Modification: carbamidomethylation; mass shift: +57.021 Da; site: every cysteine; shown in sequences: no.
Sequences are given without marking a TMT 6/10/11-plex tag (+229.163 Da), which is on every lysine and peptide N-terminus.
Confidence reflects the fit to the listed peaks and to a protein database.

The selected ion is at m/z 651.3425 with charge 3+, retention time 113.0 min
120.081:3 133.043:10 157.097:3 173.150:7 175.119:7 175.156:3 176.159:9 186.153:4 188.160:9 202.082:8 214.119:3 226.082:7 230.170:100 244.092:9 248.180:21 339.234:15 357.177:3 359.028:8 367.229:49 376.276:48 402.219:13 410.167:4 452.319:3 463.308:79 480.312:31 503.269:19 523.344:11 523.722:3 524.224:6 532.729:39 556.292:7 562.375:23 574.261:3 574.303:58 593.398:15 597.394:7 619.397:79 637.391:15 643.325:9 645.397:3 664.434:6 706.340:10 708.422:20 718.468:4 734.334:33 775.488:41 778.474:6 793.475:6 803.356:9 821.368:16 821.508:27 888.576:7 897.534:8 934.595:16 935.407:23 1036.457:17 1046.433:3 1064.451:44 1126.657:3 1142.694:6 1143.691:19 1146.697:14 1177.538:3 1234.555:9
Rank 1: GDTACSNEIGVGVSK (near certain, 99%)
Modifications: only the fixed ones
Monoisotopic mass: 1951.0086 Da
Precursor error: -1.5 ppm
Matched intensity: 62%
Bond coverage: 13 of 14
Species: Homo sapiens
Order taken from the database: G1-D2
Annotated peaks:
120.081 3 ?
133.043 10 imm C(cam)
157.097 3 GV internal
173.150 7 ?
175.119 7 ?
175.156 3 ?
176.159 9 ?
186.153 4 ?
188.160 9 ?
202.082 8 SN internal
214.119 3 GVG internal
226.082 7 NE-H2O internal
230.170 100 intact tag
244.092 9 NE internal
248.180 21 ?
339.234 15 ?
357.177 3 NEI internal
359.028 8 ?
367.229 49 ?
376.276 48 y1
402.219 13 b2
410.167 4 ?
452.319 3 ?
463.308 79 y2
480.312 31 ?
503.269 19 b3
523.344 11 ?
523.722 3 ?
524.224 6 ?
532.729 39 ?
556.292 7 b4-H2O
562.375 23 y3
574.261 3 ?
574.303 58 b4
593.398 15 ?
597.394 7 ?
619.397 79 y4
637.391 15 ?
643.325 9 ?
645.397 3 ?
664.434 6 ?
706.340 10 a5
708.422 20 ?
718.468 4 y5
734.334 33 b5
775.488 41 y6
778.474 6 ?
793.475 6 ?
803.356 9 b6-H2O
821.368 16 b6
821.508 27 ?
888.576 7 y7
897.534 8 ?
934.595 16 ?
935.407 23 b7
1036.457 17 a8
1046.433 3 b8-H2O
1064.451 44 b8
1126.657 3 ?
1142.694 6 ?
1143.691 19 ?
1146.697 14 ?
1177.538 3 b9
1234.555 9 b10

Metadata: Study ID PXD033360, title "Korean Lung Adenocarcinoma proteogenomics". This one is from Homo sapiens. Conditions of this sample: material: lung tissue; clinical group: never-smoker lung adenocarcinoma without EGFR or ALK alteration; extract: tryptic peptides, high-pH reversed-phase fraction, global proteome; fraction: 5. Protein digestion was performed with trypsin. MS instrument: Q Exactive | fragmentation: HCD.